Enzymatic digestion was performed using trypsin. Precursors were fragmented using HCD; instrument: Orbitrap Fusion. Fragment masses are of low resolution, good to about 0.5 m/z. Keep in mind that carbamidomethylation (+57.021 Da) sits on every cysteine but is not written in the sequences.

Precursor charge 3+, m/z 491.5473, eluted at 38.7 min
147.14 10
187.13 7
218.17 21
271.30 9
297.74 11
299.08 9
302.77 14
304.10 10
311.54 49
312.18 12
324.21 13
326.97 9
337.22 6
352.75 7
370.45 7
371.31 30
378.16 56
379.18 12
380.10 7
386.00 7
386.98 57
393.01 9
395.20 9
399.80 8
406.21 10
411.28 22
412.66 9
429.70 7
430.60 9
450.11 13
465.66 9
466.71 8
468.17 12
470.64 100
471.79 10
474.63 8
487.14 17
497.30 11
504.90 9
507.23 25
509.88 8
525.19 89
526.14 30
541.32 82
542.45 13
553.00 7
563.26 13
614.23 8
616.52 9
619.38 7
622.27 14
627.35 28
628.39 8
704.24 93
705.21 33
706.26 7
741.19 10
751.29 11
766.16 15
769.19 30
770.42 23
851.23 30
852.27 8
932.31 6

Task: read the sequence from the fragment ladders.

The precursor ion at m/z 491.5473 carries charge 3+, so its neutral mass is 1471.620 Da.

y series, read from the C-terminus, starting from water plus a proton (19.018):
y1 147.14: +128.12 = K/Q
y2 218.17: +71.03 = A
y3 378.16: +159.99 = C(+57.02)
y4 541.32: +163.16 = Y
y5 704.24: +162.92 = Y
y6 851.23: +146.99 = F
Whole peptide (MH+) minus the last y ion: 621.40 = a stretch of undetermined residues

Here is the b series, read from the N-terminus and starting from a proton (1.007):
b ion 187.13: +186.12 = a gap that may be W, or A + D, or E + G, or S + V (this step gives no order)
b ion 324.21: +137.08 = H
b ion 411.28: +87.07 = S
b ion 468.17: +56.89 = G
b ion 525.19: +57.02 = G
b ion 622.27: +97.08 = P
b ion 769.19: +146.92 = F
b ion 932.31: +163.12 = Y

From these steps alone: <186.12>HSGGPFYYCA(K/Q).

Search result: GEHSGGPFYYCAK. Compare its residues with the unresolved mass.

186.12 Da is GE, whose residues add up to 186.064.
Its calculated mass is 1471.619 Da, and the precursor gives 1471.620.

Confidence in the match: 0.99
Assignments: [(704.24, "y5"), (525.19, "b6"), (541.32, "y4"), (378.16, "y3"), (311.54, "b7²⁺"), (705.21, "y5 M+1"), (851.23, "y6"), (526.14, "b6 M+1"), (769.19, "b8"), (507.23, "b6-H2O"), (411.28, "b4"), (218.17, "y2"), (302.77, "b7-H2O²⁺"), (622.27, "b7"), (450.11, "b5-H2O"), (324.21, "b3"), (542.45, "y4 M+1"), (468.17, "b5"), (379.18, "y3 M+1"), (147.14, "y1"), (271.30, "y4²⁺"), (852.27, "y6 M+1"), (474.63, "y7²⁺"), (352.75, "y5²⁺"), (619.38, "b11-H2O²⁺"), (429.70, "y11³⁺"), (187.13, "b2"), (932.31, "b9")]